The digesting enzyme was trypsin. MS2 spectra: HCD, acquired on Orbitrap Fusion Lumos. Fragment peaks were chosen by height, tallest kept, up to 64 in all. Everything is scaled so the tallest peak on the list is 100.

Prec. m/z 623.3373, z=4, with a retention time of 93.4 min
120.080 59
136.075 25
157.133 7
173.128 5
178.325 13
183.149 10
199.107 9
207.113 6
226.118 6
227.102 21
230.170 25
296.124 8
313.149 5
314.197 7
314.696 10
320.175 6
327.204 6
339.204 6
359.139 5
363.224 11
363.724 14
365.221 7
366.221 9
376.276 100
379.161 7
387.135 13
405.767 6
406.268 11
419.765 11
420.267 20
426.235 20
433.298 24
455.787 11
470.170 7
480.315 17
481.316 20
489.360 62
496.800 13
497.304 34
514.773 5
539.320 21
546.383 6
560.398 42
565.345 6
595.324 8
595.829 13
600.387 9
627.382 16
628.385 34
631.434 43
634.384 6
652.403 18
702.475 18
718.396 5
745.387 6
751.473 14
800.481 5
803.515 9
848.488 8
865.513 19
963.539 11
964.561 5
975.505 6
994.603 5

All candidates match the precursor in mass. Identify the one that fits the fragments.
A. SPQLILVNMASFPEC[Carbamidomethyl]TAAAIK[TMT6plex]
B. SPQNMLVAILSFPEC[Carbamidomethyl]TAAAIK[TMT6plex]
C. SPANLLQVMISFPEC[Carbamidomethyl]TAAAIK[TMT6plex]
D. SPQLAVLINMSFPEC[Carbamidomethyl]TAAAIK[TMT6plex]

A; SPQLILVNMASFPEC[Carbamidomethyl]TAAAIK[TMT6plex]. The matched b and y ions number 13 for A, 9 for B, 8 for C and 10 for D.

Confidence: near certain
Fragment matches: y1 376.28, y2 489.36, y3 560.40, y4 631.43, y5 702.48, y6 803.52, y9 2+ 595.32, b3 313.15, b4 426.24, b5 539.32, b6 652.40, b7 751.47, b8 865.51, b3-NH3 296.12, b8-NH3 848.49, internal PE-CO 199.11, internal PQ 226.12, internal PE 227.10, internal LVN 327.20, internal PQL 339.20, internal PEC[Carbamidomethyl] 387.14, immonium F 120.08, whole tag 230.17